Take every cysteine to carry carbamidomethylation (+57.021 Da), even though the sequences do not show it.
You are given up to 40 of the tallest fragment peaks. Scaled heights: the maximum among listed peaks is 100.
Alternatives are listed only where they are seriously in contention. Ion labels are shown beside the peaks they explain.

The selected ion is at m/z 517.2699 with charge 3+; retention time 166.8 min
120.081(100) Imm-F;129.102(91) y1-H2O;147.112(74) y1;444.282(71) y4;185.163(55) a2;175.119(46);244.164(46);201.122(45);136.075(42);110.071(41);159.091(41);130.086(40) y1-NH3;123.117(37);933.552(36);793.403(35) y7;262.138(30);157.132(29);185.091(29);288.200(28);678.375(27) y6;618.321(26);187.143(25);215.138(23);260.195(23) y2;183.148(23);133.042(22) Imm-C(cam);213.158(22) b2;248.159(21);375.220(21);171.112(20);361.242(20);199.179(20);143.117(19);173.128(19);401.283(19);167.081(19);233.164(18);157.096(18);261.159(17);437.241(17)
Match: VLSPSCLDSFPSLK, probability 90%
Chemical formula: C69H112N16O22S | Monoisotopic mass: 1548.7858 Da | Precursor error: +1.3 ppm | Share of listed intensity explained: 41% | Measured neutral mass: 1548.788 Da

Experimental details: Source species: Danio rerio. TCA precipitation, PreOmics iST tryptic digestion, C18 nanoLC (180 min gradient), Q Exactive Plus DDA top10 positive mode, label-free spectral counts. Sample details: material: whole brain homogenate. The protein sample was treated with trypsin for digestion.